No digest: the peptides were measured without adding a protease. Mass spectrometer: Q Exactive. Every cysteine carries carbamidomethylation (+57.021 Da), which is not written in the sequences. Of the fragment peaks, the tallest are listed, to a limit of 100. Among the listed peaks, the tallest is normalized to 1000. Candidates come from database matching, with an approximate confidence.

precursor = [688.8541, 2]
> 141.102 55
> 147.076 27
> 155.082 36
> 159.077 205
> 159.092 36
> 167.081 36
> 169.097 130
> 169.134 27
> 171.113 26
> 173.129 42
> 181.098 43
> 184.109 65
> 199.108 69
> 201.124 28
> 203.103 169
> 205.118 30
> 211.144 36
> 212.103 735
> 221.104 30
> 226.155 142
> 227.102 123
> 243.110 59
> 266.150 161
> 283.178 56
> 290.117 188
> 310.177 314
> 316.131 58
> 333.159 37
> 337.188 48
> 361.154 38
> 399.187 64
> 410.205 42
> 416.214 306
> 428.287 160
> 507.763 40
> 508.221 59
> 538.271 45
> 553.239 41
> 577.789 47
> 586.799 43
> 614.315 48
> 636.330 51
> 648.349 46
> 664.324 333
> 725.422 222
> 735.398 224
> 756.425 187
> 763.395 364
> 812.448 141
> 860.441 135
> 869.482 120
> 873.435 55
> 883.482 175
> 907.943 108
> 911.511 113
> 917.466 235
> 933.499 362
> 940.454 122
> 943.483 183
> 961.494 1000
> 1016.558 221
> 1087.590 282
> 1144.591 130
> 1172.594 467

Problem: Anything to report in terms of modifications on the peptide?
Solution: No, none to report.

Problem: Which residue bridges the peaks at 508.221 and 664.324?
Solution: Observed 156.103, residue mass 156.101, matched to arginine (R).

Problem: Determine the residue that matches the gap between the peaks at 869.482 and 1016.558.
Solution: Gap 147.076: phenylalanine (F), residue mass 147.068.

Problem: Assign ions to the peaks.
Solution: b9 at 961.494 | int(PN) at 212.103 | b11 at 1172.594 | b7 at 763.395 | a9 at 933.499 | b6 at 664.324 | y4 at 416.214 | y10 at 1087.590 | a7 at 735.398 | y9 at 1016.558 | b2 at 159.077 | b3 at 290.117 | b9-H2O at 943.483 | b8 at 860.441 | a11 at 1144.591 | y8 at 869.482 | int(PT) at 199.108 | int(PN-CO) at 184.109 | y4-NH3 at 399.187 | b5 at 508.221 | b12++ at 636.330 | y6 at 614.315 | b11-H2O++ at 577.789 | b11++ at 586.799 | int(PT-H2O) at 181.098 | int(PTPN) at 410.205 | b4 at 361.154 | a4 at 333.159 | y2 at 205.118 | int(PT-CO) at 171.113

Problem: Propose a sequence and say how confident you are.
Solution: TGMAFRVPTPNVS, 99%

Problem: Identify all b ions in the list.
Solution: b2, b3, b4, b5, b6, b7, b8, b9, b11 and b12.

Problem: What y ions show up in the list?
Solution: y2, y4, y6, y8, y9 and y10.

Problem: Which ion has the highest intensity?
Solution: m/z 961.494 is b9: the first 9 residues (TGMAFRVPT), charge 1+.